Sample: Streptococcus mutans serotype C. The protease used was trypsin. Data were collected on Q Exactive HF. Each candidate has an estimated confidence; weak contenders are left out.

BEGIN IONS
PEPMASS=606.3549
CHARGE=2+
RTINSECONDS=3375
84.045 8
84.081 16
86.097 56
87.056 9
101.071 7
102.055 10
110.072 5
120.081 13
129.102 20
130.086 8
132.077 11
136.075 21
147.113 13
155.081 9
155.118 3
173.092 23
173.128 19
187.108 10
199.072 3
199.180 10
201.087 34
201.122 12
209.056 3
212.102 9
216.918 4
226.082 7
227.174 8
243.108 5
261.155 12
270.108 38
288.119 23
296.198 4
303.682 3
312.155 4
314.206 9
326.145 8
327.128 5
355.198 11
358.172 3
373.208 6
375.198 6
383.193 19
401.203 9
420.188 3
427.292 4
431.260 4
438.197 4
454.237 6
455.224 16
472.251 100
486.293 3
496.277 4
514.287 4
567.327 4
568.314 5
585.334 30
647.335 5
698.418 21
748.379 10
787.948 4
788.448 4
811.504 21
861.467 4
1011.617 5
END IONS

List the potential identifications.
#1 AESIIILPNNK [confident]

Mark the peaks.
84.045 is imm(E-H2O), 84.081 is imm(K-NH3), 86.097 is imm(L/I), 87.056 is imm(N), 102.055 is imm(E), 129.102 is y1-H2O, 130.086 is y1-NH3, 147.113 is y1, 173.092 is a2, 173.128 is int. SI-CO, 199.180 is int. II-CO, 201.087 is b2, 201.122 is int. SI, 212.102 is int. PN, 227.174 is int. II, 261.155 is y2, 270.108 is b3-H2O, 288.119 is b3, 296.198 is int. SII-H2O, 314.206 is int. SII, 326.145 is int. PNN, 358.172 is y3-NH3, 373.208 is a4, 375.198 is y3, 383.193 is b4-H2O, 401.203 is b4, 427.292 is int. SIII, 454.237 is y4-H2O, 455.224 is y4-NH3, 472.251 is y4, 486.293 is a5, 496.277 is b5-H2O, 514.287 is b5, 568.314 is y5-NH3, 585.334 is y5, 698.418 is y6, 811.504 is y7, 1011.617 is y9
Apparently also in the isolation window: NQAYRPLLLTTDNGIK, 3+, precursor 606.33. Ions: 243.108 is b2, 431.260 is y4, 647.335 is y6, 748.379 is y7, 861.467 is y8